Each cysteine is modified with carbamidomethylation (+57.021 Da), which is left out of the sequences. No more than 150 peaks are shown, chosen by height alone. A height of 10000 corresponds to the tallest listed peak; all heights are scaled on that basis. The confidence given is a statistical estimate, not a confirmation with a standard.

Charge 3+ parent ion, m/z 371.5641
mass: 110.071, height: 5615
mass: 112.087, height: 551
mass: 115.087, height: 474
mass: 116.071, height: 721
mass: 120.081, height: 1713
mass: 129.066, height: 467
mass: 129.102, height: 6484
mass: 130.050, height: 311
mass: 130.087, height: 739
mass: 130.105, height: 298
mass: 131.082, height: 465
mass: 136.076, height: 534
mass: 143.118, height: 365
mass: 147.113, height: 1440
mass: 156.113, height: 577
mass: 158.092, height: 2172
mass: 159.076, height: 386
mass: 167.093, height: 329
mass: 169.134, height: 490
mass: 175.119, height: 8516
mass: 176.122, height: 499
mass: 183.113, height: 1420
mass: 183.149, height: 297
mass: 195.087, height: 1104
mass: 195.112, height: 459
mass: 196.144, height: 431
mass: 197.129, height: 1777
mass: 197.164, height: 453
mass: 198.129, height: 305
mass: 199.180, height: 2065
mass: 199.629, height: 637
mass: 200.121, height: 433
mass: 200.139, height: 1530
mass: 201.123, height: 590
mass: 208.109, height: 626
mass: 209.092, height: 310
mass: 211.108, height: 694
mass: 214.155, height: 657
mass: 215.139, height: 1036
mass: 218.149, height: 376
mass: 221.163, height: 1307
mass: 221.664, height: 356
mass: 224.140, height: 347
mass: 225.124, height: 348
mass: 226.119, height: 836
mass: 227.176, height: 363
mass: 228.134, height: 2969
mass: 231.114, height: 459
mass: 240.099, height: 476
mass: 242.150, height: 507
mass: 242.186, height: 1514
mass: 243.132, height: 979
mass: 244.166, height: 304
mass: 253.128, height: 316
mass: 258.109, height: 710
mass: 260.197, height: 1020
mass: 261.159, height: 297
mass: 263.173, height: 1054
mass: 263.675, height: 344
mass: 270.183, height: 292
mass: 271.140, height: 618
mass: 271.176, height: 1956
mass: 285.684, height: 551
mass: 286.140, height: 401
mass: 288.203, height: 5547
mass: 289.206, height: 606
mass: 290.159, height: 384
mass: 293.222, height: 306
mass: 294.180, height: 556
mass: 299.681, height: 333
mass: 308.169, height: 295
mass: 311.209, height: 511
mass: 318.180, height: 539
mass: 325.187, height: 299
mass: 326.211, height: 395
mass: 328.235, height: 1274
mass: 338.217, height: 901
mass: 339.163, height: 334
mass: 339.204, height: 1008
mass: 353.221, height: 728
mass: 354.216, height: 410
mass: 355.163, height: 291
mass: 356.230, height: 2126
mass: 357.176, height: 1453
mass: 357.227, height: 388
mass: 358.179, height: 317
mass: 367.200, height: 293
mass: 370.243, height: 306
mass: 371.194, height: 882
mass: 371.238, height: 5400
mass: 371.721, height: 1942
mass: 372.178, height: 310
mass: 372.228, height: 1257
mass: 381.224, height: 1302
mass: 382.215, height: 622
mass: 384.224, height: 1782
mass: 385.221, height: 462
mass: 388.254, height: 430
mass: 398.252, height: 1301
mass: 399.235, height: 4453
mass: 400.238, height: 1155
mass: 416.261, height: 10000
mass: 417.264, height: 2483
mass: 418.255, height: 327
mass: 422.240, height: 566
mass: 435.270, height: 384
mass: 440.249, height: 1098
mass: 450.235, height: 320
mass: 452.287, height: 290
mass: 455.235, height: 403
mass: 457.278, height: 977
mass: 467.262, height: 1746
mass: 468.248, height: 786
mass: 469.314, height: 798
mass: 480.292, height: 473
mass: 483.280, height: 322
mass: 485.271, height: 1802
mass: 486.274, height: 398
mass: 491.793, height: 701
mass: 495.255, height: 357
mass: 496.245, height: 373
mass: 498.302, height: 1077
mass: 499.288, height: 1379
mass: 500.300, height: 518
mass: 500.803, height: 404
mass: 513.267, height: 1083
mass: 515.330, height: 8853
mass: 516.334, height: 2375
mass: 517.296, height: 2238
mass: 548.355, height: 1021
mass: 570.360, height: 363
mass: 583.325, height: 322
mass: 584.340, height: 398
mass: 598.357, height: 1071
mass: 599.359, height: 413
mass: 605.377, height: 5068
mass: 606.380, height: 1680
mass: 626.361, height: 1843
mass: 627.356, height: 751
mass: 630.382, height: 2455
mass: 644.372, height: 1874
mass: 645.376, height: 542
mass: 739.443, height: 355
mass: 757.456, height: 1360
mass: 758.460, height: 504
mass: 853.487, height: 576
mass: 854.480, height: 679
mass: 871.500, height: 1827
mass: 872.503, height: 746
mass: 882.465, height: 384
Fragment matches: y1 +R (175.119) | y2 +L (288.203) | y3 +Q (416.261) | y4 +V (515.330) | y5 +E (644.372) | y6 +L (757.456) | y7 +N (871.500) | y8^2+ +K (500.300) | b2 +IK (242.186) | b3 +N (356.230) | b4 +L (469.314) | b5 +E (598.357) | b5^2+ (299.681) | y1-17 (158.092) | y2-17 (271.176) | y3-18 (398.252) | y3-17 (399.235) | y3-17^2+ (200.121) | y4-17 (498.302) | y5-18 (626.361) | y6-18 (739.443) | y7-18 (853.487) | y7-17 (854.480) | y8-17^2+ (491.793) | b3-18 (338.217) | b3-17 (339.204) | b4-17 (452.287) | a3 (328.235) | a5 (570.360) | internal-NL-28 (200.139) | internal-QL-28 (214.155) | internal-LE-28 (215.139) | internal-LE-18 (225.124) | internal-NL (228.134) | internal-QL (242.150) | internal-LE (243.132) | internal-NLE-18 (339.163) | internal-NLE (357.176) | internal-KNLE (485.271) | imm(R-17) (112.087) | y1 isotope (176.122) | y2 isotope (289.206) | internal-NLE isotope (358.179) | y3-17 isotope (400.238) | y3 isotope (417.264) | internal-KNLE isotope (486.274) | y8^2+ isotope (500.803) | y4 isotope (516.334) | b5 isotope (599.359) | y5 isotope (645.376) | y6 isotope (758.460) | y7 isotope (872.503)
Possible sequences:
#1 IKNLEVQLR | 99%
PTMs: none
Monoisotopic mass: 1111.6713 Da
Precursor mass error: -0.8 ppm

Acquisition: Sample details: run type: standard. Spectra were acquired by HCD fragmentation. No biological sample was used; the peptides were synthesised.